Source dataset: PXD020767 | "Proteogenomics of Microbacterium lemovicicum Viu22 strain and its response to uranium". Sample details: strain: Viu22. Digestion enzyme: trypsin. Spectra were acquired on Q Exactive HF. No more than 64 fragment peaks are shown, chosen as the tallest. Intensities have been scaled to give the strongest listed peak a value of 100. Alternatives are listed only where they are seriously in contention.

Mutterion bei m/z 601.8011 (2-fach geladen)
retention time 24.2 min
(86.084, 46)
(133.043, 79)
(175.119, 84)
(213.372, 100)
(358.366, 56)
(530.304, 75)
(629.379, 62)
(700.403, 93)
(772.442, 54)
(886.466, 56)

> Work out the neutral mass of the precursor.
1201.588 Da, i.e. (m/z − 1.00728) × 2.

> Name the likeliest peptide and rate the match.
  VGC[Carbamidomethyl]DAAVQQVR | almost certain, 99%

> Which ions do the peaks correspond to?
{"133.043": "imm C(cam)", "175.119": "y1", "530.304": "y4", "629.379": "y5", "700.403": "y6", "886.466": "y8"}

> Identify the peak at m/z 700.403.
The ion y6 gives the peak at m/z 700.403; it corresponds to the last 6 residues (AVQQVR), charge 1+.

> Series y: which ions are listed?
y1, y4, y5, y6 and y8.